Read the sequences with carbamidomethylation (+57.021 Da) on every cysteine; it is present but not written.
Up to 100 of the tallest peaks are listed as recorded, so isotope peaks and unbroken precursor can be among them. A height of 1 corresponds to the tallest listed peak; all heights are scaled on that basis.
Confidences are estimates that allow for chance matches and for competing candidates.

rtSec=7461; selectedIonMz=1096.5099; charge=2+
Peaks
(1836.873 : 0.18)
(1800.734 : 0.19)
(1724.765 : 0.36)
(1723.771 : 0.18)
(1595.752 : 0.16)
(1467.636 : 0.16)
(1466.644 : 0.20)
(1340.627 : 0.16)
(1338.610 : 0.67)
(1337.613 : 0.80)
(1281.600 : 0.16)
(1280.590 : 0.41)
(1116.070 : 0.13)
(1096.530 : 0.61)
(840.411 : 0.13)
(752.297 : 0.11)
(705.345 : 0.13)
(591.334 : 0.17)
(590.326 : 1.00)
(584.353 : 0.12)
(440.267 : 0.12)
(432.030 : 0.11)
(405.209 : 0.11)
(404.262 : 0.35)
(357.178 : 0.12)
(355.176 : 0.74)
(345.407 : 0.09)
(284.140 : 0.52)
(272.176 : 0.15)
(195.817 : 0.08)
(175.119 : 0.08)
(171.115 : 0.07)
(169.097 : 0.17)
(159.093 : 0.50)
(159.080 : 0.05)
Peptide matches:
  APWIEQEGPEYWDGETRK with an M+1 precursor: very likely, 85%
Formula: C99H139N25O32
Theoretical neutral mass: 2190.0018 Da
Explained intensity: 69%
Cleavages seen: 8 of 17
Fragment matches:
159.09,W immonium
169.10,b2
284.14,internal PW
355.18,b3
404.26,y3
590.33,y5
591.33,y5 iso1
1280.59,y10
1281.60,y10 iso1
1337.61,y11
1338.61,y11 iso1
1466.64,y12
1467.64,y12 iso1
1723.77,y14
1724.77,y14 iso1

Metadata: The biological source of the sample is Homo sapiens. How were the ions fragmented? By HCD.